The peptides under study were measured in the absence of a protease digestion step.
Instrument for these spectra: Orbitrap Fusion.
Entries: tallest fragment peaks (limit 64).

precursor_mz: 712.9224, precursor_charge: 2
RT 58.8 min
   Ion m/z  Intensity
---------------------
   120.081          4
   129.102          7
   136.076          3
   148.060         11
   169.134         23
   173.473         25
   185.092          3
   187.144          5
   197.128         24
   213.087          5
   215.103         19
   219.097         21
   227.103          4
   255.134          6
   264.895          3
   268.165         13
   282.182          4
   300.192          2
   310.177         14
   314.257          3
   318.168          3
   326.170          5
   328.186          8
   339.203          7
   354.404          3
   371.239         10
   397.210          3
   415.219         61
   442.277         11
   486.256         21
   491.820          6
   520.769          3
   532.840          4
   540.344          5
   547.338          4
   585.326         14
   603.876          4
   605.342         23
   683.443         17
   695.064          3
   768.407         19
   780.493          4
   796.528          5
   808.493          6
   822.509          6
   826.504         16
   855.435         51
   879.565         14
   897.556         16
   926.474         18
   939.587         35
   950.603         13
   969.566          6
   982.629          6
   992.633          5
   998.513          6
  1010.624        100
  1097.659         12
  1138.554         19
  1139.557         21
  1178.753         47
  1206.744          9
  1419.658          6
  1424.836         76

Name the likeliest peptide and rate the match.
(ac)-ATLKEKLIAPVAE 99%

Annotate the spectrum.
b9 (1010.62), precursor (1424.84), y4 (415.22), a11 (1178.75), b8 (939.59), int(PV) (197.13), int(PV-CO) (169.13), y5 (486.26), y2 (219.10), b2 (215.10), b7 (826.50), b5 (585.33), b3-H2O (310.18), int(APV) (268.17), y10 (1097.66), y1 (148.06), b11 (1206.74), b3 (328.19), int(APVA) (339.20), y9 (969.57), a9 (982.63), y8-H2O (822.51), b7-H2O (808.49), int(IAP) (282.18), b11 2+ (603.88), y3 (318.17), y4-H2O (397.21), a3 (300.19)

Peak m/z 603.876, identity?
Peak m/z 603.876 -> b11 2+: the first 11 residues (ATLKEKLIAPV), charge 2+.

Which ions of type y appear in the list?
y1, y2, y3, y4, y5, y9 and y10.